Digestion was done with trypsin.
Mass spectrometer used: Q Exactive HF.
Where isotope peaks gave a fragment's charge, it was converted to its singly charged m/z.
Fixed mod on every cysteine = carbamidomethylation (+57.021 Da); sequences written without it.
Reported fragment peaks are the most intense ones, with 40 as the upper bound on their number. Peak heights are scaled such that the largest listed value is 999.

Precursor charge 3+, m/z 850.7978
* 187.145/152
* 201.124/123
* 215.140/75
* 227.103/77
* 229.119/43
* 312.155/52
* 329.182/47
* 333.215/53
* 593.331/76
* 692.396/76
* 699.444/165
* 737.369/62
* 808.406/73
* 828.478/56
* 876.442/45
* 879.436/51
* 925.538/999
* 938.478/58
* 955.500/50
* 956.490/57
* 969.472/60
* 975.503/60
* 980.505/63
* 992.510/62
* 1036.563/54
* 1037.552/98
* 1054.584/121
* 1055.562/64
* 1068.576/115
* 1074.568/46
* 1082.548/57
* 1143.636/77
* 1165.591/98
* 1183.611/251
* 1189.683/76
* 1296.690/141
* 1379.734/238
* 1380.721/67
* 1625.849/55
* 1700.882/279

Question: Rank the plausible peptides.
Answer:
1. TLNINVHYIDITVEPEGPLVVSK - 99%

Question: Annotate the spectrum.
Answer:
| m/z | ion |
|---|---|
| 333.215 | y3+ |
| 699.444 | y7+ |
| 828.478 | y8+ |
| 925.538 | y9+ |
| 1054.584 | y10+ |
| 215.140 | b2+ |
| 329.182 | b3+ |
| 955.500 | b8+ |
| 1068.576 | b9+ |
| 1183.611 | b10+ |
| 1296.690 | b11+ |
| 1625.849 | b14+ |
| 1036.563 | y10-H2O+ |
| 1037.552 | y10-NH3+ |
| 312.155 | b3-NH3+ |
| 938.478 | b8-NH3+ |
| 1165.591 | b10-H2O+ |
| 1379.734 | b12-H2O+ |
| 1380.721 | b12-NH3+ |
| 187.145 | a2+ |
| 201.124 | int(TV) |
| 227.103 | int(EP) |
| 229.119 | int(ID) |
| 593.331 | int(PEGPLV) |

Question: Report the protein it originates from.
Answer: Basal cell adhesion molecule isoform 1 precursor (bcam, A0AB13A3N4), residues 334 to 356.

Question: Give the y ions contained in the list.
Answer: y3, y7, y8, y9 and y10.

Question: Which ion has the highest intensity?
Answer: m/z 925.538 represents y9+, namely the last 9 residues (PEGPLVVSK), charge 1+.